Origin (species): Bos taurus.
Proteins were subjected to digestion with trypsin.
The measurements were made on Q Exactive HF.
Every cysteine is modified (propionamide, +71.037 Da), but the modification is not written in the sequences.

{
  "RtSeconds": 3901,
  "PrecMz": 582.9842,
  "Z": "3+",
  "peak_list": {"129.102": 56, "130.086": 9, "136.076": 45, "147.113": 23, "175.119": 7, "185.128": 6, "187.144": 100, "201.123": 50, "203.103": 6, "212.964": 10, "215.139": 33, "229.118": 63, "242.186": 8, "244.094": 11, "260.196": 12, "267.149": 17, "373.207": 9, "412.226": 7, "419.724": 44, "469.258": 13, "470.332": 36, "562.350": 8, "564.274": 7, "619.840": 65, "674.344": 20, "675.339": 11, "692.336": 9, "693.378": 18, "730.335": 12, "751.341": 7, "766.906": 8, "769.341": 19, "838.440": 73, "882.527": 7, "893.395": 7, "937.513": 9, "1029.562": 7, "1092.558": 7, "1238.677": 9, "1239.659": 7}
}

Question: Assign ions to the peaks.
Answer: 129.10: y1-18, 130.09: y1-17, 147.11: y1, 187.14: y3^2, 215.14: b2, 242.19: y2-18, 260.20: y2, 470.33: y4, 619.84: y11^2, 693.38: y12^2, 766.91: y13^2, 1238.68: y11

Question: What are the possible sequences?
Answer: TLFFPGNQEKDPLLK, probability 99%

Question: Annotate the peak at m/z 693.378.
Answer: The ion y12^2 gives the peak at m/z 693.378; it corresponds to the last 12 residues (FPGNQEKDPLLK), charge 2+.

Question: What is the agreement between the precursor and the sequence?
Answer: The theoretical value, m/z 582.9857, yields a relative error of -2.5 ppm.

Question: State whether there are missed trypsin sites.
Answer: Yes; the enzyme missed 1, after K10.

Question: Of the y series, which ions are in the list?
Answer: y1, y2, y3, y4, y11, y12 and y13.